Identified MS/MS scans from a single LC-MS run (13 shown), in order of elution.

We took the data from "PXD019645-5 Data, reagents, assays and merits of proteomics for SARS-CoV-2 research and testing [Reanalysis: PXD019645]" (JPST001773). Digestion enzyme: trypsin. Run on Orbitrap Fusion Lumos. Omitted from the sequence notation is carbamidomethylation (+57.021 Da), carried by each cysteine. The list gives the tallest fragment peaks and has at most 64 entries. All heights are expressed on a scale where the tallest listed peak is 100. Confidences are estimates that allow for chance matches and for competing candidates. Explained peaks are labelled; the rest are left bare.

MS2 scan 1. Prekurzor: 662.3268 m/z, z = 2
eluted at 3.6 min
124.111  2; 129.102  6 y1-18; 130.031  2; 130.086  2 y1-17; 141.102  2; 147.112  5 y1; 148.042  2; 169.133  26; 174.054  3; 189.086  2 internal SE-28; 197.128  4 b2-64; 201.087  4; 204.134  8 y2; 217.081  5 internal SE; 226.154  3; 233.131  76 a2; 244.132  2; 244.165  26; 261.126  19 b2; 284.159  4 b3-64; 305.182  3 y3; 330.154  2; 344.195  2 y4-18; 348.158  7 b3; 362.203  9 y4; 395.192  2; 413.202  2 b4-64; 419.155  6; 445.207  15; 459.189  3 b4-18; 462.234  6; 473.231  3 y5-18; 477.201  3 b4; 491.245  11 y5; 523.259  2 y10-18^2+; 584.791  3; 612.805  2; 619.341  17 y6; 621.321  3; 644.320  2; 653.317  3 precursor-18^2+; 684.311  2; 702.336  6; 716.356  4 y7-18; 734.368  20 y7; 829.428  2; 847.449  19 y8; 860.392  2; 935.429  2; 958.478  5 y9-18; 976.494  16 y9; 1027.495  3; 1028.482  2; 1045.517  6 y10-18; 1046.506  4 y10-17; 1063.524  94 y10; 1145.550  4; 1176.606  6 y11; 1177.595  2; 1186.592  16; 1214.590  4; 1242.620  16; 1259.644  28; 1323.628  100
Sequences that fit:
#1 M(+15.99)ISEIDKEGTGK (0.99)
Precursor neutral mass: 1322.639 Da

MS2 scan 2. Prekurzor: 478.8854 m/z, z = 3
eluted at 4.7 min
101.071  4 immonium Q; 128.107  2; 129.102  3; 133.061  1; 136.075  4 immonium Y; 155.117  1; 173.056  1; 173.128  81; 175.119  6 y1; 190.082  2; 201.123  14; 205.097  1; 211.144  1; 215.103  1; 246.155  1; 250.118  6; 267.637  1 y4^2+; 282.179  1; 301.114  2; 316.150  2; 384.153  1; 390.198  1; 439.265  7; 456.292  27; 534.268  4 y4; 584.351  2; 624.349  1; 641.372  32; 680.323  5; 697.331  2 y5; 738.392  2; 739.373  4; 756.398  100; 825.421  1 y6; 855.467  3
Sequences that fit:
#1 DQNDHKYPFDR (0.90)
Precursor neutral mass: 1433.634 Da

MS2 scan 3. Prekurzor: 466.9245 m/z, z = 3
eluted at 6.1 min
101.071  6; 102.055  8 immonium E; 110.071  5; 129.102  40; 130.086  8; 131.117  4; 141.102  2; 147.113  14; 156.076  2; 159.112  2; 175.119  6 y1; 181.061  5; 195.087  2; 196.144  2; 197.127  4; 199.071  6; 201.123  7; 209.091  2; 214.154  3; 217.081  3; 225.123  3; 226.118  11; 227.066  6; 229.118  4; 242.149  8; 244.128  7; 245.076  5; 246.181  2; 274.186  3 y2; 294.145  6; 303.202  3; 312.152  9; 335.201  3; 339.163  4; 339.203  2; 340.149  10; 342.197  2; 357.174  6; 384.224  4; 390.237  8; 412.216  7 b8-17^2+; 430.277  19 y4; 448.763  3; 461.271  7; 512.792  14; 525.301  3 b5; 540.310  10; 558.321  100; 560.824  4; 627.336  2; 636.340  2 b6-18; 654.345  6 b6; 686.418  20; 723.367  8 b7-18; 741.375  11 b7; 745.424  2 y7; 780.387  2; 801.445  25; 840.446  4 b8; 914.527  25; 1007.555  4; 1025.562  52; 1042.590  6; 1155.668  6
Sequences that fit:
#1 KPVEAESVEGVVR (0.90)
Precursor neutral mass: 1397.752 Da

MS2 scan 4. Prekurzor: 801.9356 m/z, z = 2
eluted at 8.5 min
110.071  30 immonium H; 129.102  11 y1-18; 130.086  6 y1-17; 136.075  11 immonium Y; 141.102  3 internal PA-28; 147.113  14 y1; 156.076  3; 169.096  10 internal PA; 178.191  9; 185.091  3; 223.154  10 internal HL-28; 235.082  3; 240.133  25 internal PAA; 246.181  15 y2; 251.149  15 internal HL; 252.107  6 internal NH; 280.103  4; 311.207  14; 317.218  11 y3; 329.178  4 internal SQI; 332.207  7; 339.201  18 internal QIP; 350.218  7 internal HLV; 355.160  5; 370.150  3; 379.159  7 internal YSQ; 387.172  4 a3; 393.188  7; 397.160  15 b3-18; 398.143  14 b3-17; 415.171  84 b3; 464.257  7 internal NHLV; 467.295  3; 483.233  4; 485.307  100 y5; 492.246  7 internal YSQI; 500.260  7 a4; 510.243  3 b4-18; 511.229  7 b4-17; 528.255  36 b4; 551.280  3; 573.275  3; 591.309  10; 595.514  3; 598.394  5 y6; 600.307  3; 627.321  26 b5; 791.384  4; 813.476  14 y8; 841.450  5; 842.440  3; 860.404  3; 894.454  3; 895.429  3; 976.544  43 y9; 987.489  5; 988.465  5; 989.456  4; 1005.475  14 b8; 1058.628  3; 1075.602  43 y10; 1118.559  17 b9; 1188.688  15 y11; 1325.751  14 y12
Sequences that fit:
#1 YNHLVYSQIPAAVK (0.99)
Precursor neutral mass: 1601.857 Da

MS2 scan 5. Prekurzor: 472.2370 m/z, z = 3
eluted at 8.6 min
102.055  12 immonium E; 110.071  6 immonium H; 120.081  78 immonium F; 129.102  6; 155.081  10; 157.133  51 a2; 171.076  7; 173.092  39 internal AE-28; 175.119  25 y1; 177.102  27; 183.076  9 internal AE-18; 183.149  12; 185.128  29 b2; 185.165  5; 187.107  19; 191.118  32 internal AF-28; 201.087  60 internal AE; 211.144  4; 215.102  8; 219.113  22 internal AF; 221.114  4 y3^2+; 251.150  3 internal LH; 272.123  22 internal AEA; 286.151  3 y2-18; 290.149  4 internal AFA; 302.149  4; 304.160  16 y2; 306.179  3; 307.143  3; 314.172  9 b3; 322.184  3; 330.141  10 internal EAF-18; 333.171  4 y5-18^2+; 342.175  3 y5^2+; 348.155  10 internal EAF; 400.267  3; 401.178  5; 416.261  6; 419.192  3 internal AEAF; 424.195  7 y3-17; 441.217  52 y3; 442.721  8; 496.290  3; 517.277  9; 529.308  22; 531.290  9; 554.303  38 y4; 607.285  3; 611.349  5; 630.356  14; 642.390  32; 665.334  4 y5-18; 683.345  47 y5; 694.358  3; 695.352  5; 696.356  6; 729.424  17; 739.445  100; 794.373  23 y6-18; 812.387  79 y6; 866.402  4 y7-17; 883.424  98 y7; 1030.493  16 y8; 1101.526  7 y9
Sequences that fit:
#1 LAEAFAEELHER (0.99)
Precursor neutral mass: 1413.689 Da

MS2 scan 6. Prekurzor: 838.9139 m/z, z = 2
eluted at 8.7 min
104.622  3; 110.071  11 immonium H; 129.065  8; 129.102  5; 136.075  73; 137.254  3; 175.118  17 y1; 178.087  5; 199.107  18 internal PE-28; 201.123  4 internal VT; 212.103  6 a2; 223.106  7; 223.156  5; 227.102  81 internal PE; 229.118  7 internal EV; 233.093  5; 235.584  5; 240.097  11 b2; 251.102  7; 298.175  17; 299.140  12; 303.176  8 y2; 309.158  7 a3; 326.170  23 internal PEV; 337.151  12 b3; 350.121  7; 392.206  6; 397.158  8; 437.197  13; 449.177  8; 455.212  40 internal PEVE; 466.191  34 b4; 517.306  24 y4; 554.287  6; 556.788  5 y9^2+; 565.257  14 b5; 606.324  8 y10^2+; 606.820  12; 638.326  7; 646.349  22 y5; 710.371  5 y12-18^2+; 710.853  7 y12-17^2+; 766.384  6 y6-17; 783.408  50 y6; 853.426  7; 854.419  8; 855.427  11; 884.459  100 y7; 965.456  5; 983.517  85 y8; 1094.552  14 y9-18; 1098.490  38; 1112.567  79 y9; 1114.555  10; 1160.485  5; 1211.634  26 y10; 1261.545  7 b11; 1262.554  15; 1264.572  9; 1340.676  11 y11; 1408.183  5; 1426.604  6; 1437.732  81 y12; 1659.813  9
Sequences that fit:
#1 (-17.03)-QQPEVEVTHETLQR (0.99)
Precursor neutral mass: 1675.813 Da

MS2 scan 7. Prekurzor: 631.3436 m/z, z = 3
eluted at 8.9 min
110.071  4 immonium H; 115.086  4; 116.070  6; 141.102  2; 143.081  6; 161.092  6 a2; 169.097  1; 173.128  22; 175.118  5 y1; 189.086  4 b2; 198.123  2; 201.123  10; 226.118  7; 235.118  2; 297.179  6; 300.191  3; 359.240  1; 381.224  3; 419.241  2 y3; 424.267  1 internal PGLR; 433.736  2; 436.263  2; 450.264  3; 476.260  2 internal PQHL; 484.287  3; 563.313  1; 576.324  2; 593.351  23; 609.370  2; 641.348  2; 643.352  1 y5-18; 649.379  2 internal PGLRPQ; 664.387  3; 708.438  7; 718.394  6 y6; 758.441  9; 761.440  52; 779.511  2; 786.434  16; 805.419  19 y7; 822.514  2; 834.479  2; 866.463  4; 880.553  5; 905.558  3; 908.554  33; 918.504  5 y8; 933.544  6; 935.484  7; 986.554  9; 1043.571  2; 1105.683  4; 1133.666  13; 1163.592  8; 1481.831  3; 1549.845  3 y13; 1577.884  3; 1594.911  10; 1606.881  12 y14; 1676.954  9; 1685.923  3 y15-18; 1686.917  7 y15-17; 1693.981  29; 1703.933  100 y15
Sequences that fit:
#1 STPGLRPQHLSGLEMIR (0.99)
Precursor neutral mass: 1891.009 Da

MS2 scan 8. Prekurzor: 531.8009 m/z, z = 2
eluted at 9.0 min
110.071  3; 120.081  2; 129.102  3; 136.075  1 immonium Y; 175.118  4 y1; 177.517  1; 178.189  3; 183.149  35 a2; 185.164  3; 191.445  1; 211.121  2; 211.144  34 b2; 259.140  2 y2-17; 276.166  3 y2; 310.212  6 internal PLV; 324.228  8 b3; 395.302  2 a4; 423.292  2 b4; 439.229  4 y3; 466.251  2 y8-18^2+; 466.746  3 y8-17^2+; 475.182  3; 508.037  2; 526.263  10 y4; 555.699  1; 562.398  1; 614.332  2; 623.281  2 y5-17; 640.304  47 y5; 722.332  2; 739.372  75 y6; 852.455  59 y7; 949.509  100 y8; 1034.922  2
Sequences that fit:
#1 LPLVNSYTR (0.99)
Precursor neutral mass: 1061.587 Da

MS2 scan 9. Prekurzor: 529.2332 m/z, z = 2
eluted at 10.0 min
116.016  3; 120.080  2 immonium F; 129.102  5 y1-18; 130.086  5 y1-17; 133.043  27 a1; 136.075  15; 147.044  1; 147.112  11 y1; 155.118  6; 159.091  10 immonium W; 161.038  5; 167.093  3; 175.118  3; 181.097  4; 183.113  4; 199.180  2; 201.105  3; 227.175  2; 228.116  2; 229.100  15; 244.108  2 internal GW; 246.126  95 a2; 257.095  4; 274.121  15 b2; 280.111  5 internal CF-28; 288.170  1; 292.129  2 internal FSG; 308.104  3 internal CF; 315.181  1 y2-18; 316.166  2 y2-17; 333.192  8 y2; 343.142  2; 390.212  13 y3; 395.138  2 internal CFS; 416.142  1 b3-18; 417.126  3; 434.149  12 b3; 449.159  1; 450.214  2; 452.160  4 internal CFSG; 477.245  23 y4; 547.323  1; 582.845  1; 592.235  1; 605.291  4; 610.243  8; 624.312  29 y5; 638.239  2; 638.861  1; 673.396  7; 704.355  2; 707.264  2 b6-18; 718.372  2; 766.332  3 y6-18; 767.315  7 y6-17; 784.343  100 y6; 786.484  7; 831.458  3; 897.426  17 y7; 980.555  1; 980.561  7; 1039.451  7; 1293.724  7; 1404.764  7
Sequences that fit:
#1 CLCFSGWK (0.99)
Precursor neutral mass: 1056.452 Da

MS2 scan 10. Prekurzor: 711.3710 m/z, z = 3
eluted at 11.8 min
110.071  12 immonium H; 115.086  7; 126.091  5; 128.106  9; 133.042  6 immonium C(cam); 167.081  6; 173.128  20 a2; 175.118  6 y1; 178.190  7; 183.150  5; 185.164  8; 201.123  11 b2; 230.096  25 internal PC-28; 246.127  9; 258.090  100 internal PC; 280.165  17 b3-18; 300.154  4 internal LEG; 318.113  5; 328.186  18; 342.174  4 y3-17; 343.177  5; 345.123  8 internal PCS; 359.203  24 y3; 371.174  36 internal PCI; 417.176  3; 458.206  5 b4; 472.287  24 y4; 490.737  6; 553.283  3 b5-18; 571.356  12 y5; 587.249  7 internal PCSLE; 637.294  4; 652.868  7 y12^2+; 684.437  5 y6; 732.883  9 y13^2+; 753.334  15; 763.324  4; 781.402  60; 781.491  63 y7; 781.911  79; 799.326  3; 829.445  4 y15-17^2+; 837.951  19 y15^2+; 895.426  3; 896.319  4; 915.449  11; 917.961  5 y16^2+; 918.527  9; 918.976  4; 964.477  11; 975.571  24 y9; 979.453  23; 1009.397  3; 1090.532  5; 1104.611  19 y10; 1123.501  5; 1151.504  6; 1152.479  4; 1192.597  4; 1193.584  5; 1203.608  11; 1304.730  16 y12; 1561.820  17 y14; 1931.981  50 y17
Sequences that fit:
#1 VTPCIPCSLEGHPLVLPSR (0.99)
Precursor neutral mass: 2131.091 Da

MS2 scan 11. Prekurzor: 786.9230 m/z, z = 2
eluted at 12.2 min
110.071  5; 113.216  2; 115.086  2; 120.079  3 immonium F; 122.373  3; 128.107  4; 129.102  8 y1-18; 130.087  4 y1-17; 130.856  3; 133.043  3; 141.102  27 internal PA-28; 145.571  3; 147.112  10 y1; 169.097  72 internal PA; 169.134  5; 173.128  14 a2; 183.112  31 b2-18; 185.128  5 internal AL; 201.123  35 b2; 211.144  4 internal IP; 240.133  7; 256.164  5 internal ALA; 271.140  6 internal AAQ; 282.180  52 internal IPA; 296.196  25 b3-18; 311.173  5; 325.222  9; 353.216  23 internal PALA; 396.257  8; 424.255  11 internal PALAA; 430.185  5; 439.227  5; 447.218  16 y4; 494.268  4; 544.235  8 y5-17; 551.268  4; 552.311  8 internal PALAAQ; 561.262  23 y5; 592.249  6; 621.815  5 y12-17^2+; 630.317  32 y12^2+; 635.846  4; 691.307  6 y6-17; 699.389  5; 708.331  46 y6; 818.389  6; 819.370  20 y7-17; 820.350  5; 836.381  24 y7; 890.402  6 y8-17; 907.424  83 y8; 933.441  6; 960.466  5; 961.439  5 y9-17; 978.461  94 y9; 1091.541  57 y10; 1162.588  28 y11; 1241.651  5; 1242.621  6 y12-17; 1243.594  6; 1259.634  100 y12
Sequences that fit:
#1 VTIPALAAQFNGNEK (0.99)
Precursor neutral mass: 1571.831 Da

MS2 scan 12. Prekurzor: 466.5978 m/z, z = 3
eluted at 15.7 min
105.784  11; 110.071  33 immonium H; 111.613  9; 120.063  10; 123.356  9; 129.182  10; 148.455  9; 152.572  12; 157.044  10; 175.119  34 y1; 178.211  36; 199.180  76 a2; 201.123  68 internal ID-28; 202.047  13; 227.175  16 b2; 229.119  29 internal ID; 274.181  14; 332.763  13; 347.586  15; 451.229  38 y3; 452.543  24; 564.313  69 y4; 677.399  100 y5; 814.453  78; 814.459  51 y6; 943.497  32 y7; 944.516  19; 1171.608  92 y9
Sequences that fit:
#1 LIDLEHLLFER (0.99)
Precursor neutral mass: 1396.772 Da

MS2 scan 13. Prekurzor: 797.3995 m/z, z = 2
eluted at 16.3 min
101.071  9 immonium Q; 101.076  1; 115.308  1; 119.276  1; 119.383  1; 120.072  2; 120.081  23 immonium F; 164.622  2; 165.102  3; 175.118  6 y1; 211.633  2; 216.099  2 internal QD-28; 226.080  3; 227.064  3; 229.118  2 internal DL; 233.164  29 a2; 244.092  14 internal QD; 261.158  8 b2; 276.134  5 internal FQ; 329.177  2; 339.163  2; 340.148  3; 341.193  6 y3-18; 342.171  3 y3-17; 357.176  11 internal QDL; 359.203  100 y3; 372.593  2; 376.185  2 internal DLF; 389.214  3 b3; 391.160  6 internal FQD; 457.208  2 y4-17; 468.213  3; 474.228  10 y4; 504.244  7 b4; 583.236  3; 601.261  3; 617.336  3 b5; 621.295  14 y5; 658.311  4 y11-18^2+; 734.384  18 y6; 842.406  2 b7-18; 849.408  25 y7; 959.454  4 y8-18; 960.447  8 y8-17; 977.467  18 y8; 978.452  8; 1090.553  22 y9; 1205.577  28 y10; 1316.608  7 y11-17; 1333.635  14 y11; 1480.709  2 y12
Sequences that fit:
#1 LFQDLQDLFDPSR (0.99)
Precursor neutral mass: 1592.784 Da